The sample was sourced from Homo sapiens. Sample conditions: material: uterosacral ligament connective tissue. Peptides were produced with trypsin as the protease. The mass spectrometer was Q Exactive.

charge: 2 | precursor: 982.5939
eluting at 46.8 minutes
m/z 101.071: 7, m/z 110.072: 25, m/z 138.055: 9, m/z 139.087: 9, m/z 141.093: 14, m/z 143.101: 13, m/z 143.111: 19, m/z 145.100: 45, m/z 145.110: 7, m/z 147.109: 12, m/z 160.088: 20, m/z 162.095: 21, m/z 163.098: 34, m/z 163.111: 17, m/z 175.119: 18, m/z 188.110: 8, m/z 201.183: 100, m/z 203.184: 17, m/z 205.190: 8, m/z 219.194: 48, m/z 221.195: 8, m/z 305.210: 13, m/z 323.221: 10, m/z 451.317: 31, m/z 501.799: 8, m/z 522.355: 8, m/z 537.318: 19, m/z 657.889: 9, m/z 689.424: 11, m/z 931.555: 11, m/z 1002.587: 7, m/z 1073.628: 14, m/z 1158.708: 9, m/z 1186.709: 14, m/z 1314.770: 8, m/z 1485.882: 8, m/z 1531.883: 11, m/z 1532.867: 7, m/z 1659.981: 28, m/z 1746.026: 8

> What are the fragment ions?
451.317 y(1) +K(+304.21)
522.355 y(2) +A
689.424 b(3) +(+304.21)-RVE
931.555 b(5) +LE
1002.587 b(6) +A
501.799 b(6)^2
1073.628 b(7) +A
537.318 b(7)^2
1186.709 b(8) +L
1314.770 b(9) +Q
657.889 b(9)^2
1158.708 a(8)
101.071 imm(Q)

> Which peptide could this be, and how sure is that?
(+304.21)-RVELEAALQQAK(+304.21) (firm, 99%)